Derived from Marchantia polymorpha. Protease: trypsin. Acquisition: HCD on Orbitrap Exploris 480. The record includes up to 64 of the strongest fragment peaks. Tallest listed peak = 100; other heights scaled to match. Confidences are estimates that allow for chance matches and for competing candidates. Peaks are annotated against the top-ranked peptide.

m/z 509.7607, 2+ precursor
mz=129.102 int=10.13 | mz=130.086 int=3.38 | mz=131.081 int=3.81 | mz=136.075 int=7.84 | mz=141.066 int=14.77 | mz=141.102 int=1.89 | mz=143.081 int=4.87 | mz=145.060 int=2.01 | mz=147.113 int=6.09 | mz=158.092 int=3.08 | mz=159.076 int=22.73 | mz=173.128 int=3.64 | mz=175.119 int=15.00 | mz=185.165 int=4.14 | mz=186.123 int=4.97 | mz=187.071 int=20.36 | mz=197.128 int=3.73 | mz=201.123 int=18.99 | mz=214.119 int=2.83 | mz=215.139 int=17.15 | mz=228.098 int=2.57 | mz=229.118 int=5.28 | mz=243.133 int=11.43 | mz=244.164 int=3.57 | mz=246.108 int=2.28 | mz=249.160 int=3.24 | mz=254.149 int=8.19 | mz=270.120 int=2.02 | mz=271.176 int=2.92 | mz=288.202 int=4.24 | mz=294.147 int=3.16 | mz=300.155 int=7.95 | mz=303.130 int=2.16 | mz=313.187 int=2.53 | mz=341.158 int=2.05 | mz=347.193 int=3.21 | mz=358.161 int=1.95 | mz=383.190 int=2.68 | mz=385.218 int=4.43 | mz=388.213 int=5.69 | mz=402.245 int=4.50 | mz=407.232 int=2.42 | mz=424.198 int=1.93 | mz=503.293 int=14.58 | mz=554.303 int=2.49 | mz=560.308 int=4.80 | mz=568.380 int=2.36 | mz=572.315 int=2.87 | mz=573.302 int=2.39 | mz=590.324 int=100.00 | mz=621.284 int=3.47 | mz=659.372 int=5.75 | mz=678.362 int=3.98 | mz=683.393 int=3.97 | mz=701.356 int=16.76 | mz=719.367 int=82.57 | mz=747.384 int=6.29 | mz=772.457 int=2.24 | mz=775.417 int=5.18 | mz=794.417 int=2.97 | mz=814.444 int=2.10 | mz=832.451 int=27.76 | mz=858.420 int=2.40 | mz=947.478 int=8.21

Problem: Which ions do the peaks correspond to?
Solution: y1-NH3 (158.092); a2 (159.076); y1 (175.119); b2 (187.071); int DL-CO (201.123); int LE-CO (215.139); int DL (229.118); int LE (243.133); y2-NH3 (271.176); y2 (288.202); b3 (300.155); int STN (303.130); int DLE (358.161); y3-NH3 (385.218); y3 (402.245); y4 (503.293); y5-H2O (572.315); y5-NH3 (573.302); y5 (590.324); y6-H2O (701.356); y6 (719.367); y7-H2O (814.444); y7 (832.451); y8 (947.478)

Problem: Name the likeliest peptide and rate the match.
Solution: ADLESTNLR 0.99

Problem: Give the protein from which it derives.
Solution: Zinc-ribbon domain-containing protein (Mp_1g20340, A0AAF6AS88), residues 63 to 71; number of other genes with the same peptide: 1.

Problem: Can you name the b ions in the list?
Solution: b2 and b3.

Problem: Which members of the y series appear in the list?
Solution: y1, y2, y3, y4, y5, y6, y7 and y8.